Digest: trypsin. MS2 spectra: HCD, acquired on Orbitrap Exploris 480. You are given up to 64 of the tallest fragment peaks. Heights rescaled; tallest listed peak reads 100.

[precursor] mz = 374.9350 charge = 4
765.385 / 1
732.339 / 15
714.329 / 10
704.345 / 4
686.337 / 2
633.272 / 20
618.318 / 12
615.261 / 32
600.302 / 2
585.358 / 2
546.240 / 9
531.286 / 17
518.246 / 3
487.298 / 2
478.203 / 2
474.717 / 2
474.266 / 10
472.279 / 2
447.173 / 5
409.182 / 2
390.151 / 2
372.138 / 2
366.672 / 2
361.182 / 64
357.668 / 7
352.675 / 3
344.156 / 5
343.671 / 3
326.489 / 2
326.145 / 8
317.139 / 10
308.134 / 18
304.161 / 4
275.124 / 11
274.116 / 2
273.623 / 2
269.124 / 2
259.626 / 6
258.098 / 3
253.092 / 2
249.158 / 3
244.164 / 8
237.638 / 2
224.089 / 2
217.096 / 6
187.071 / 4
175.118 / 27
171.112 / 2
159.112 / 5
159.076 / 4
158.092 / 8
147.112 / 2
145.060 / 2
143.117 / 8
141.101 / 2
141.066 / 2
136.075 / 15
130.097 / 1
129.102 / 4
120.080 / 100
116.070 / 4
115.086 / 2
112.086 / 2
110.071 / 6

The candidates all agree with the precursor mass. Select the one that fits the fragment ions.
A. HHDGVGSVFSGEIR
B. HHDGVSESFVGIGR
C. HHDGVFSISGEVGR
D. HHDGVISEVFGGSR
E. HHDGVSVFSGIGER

Pick E, HHDGVSVFSGIGER. Number of matched b and y ions: 9 for A, 9 for B, 7 for C, 7 for D and 18 for E.

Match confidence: 99%
Annotated peaks:
  110.071 immonium H
  112.086 immonium R-17
  120.080 immonium F
  143.117 int. GI-28
  145.060 int. SG
  158.092 y1-17
  159.076 int. GE-28
  171.112 int. GI
  175.118 y1
  187.071 int. GE
  224.089 b4^2+
  237.638 y4^2+
  253.092 int. HD
  273.623 b5^2+
  275.124 b2
  304.161 y2
  308.134 b6-18^2+
  317.139 b6^2+
  344.156 y3-17
  357.668 b7-18^2+
  361.182 y3
  366.672 b7^2+
  372.138 b3-18
  390.151 b3
  409.182 int. HDGV
  447.173 b4
  474.266 y4
  474.717 b9-18^2+
  518.246 a5
  531.286 y5
  546.240 b5
  600.302 y6-18
  615.261 b6-18
  618.318 y6
  633.272 b6
  704.345 a7
  714.329 b7-18
  732.339 b7
  765.385 y7